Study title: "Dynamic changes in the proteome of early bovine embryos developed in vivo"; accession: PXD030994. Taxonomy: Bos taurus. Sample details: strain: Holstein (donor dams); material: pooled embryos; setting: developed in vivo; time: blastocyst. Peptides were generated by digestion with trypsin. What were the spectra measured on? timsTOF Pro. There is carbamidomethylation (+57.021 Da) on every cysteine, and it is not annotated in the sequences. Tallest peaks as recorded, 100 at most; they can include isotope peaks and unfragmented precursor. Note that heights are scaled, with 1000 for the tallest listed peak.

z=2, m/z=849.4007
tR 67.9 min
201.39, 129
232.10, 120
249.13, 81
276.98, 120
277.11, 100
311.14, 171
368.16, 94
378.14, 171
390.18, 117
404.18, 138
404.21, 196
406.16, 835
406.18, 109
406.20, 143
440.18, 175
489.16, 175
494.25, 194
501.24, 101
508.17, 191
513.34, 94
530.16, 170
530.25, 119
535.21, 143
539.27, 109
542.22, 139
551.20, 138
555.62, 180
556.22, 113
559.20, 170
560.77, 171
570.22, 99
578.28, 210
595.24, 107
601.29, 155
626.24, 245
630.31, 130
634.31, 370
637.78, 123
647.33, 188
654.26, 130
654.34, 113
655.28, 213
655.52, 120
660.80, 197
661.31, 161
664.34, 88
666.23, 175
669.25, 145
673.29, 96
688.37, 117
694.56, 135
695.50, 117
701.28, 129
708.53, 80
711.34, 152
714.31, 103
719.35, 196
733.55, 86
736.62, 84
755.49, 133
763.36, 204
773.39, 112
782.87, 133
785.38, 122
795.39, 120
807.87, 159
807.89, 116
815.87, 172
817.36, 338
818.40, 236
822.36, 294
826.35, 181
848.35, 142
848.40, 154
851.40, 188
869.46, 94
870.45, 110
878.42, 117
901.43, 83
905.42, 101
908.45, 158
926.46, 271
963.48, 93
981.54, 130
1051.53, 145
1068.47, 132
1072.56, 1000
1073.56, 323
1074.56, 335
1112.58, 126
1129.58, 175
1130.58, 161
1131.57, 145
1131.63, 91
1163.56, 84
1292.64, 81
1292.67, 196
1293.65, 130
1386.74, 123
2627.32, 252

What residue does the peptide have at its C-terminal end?
Lysine [K].

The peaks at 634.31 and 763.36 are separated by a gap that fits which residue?
Observed 129.05, residue mass 129.04, matched to glutamate (E).

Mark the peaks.
m/z 634.31: y5
m/z 763.36: y6 +E
m/z 1072.56: y9 +PVI
m/z 1129.58: y10 +G
m/z 1292.64: y11 +Y
m/z 711.34: y12++ +E
m/z 277.11: b2 +FE
m/z 406.16: b3 +E
m/z 626.24: b5 +YG
m/z 822.36: b7 +PV
m/z 714.31: int PVIECD
m/z 1073.56: y9 isotope
m/z 1074.56: y9 2nd isotope
m/z 1130.58: y10 isotope
m/z 1131.57: y10 2nd isotope

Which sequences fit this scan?
FEEYGPVIECDIVK (confidence 99%)